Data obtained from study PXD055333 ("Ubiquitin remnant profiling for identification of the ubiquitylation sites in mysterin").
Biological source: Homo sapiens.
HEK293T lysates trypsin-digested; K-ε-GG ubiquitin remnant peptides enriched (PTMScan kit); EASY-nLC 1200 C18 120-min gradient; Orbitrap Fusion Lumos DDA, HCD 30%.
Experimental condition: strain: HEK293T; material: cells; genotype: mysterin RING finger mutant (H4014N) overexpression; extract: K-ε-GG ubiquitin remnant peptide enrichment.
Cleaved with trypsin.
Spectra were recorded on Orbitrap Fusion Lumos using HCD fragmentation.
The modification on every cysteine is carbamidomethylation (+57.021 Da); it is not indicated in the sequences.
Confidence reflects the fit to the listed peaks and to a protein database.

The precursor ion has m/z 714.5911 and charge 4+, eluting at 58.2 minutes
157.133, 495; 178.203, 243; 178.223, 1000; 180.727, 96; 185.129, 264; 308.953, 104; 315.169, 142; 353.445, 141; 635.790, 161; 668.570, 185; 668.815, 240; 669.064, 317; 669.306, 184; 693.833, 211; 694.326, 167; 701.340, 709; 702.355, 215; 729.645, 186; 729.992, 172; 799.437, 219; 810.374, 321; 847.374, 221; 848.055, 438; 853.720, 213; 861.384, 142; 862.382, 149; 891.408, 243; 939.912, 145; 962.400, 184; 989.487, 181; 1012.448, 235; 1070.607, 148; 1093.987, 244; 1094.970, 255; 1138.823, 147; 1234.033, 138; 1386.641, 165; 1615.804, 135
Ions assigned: 701.34 (y5); 861.38 (y6 +C); 962.40 (y7 +T); 1386.64 (y11); 693.83 (y11++); 1012.45 (y16++); 1093.99 (y17++ +Y); 729.65 (y17+++); 810.37 (y18+++ +K[+114.0429]); 185.13 (b2 +AI); 939.91 (y15-NH3++); 989.49 (b16-NH3++); 157.13 (a2); 862.38 (y6 isotope)
Assignment: AIIEK[+114.0429]YQQEDHPDIVTCPEHYR, probability 90%
Modified residues: a diglycine remnant of ubiquitin on K5; Calculated monoisotopic mass: 2854.3344 Da; Precursor mass error: +0.3 ppm; Bond coverage: 8 of 21; Measured neutral mass: 2854.335 Da